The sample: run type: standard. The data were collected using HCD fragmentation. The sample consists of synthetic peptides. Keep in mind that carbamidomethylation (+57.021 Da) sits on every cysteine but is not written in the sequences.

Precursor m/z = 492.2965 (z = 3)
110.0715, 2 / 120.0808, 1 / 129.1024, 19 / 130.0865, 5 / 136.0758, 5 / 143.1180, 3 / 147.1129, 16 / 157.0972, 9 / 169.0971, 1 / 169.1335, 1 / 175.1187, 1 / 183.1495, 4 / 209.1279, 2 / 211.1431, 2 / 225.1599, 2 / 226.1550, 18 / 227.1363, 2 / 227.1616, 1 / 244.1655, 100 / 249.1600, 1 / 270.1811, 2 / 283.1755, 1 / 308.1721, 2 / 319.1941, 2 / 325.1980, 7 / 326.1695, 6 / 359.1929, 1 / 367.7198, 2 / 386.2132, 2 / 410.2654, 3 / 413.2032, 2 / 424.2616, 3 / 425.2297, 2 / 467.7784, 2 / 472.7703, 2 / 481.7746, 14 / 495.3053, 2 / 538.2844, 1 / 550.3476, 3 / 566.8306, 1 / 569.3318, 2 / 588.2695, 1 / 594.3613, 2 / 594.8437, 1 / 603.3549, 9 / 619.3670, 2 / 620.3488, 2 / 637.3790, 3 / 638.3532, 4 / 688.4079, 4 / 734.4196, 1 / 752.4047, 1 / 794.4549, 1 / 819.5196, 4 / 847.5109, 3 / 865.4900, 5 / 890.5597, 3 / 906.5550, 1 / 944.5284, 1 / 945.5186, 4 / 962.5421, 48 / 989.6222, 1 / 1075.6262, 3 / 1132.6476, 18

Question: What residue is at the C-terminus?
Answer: That is lysine (K).

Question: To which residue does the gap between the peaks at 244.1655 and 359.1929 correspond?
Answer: Peak-to-peak difference 115.0274; matches aspartate (D), residue mass 115.0269.

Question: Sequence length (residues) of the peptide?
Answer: The peptide has 14 residues.

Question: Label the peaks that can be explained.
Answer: y1 (147.11) | y2 (244.17) | y3 (359.19) | y5 (569.33) | y11++ (603.35) | y13++ (688.41) | b2 (157.10) | b3 (270.18) | b8 (819.52) | b8++ (410.27) | b9 (906.56) | y1-NH3 (130.09) | y2-H2O (226.16) | y2-NH3 (227.14) | y6-H2O (638.35) | y11-NH3++ (594.84) | a2 (129.10) | internal PA (169.10) | internal LP-CO (183.15) | internal LP (211.14) | internal PAR (325.20) | internal PLD (326.17) | internal SPLD (413.20) | internal PARPK (550.35) | internal PARPKS (637.38)

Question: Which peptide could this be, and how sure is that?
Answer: VGLPARPKSPLDPK, probability 0.99

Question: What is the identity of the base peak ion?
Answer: Peak at m/z 244.1655, assigned y2: the last 2 residues (PK), charge 1+.

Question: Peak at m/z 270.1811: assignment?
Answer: At m/z 270.1811: b3, corresponding to the first 3 residues (VGL), charge 1+.

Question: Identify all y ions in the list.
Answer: y1, y2, y3, y5, y11 and y13.

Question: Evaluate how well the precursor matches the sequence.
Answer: Error in ppm: +0.6 (calculated m/z 492.2962).